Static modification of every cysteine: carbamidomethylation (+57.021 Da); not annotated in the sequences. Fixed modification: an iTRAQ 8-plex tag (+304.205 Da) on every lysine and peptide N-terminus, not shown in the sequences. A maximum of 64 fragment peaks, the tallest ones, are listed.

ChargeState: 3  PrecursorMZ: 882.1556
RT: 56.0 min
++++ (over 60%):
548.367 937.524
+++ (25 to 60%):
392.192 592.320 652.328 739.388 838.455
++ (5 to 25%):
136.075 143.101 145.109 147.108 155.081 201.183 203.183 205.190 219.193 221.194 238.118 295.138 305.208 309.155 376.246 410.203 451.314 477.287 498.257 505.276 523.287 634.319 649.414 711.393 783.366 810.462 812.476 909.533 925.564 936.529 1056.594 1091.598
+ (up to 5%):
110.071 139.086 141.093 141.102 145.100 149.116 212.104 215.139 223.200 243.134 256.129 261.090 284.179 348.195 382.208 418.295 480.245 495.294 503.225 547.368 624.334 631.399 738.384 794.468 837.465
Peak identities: 136.075 [immonium Y], 155.081 [int. PG], 215.139 [int. TL], 238.118 [int. PGT-H2O], 243.134 [int. LE], 256.129 [int. PGT], 261.090 [int. EM], 305.208 [intact tag], 309.155 [int. PGPG], 376.246 [b1], 410.203 [int. PGPGT], 451.314 [y1], 523.287 [int. PGPGTL], 548.367 [y2], 592.320 [b3], 631.399 [y3-H2O], 649.414 [y3], 711.393 [a4], 739.388 [b4], 794.468 [y4-H2O], 810.462 [a5], 812.476 [y4], 838.455 [b5], 909.533 [a6], 925.564 [y5], 937.524 [b6], 1056.594 [y6], 1091.598 [b8]
Leading candidate: ATDFVVPGPGTLEMIYTPK, secure
Modified residues: only the fixed ones | Elemental formula: C108[13C]14H194N26[15N]2O34S | Mass error: +0.2 ppm | Matched intensity: 66% | Backbone bonds with an ion: 12 of 18 | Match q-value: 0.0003 | Observed mass: 2643.445 Da | Order not fixed by the main ion series: T2-D3, P7-G8, P9-E13

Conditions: Digestion of the proteins employed trypsin. The experiment used Q Exactive as its mass spectrometer.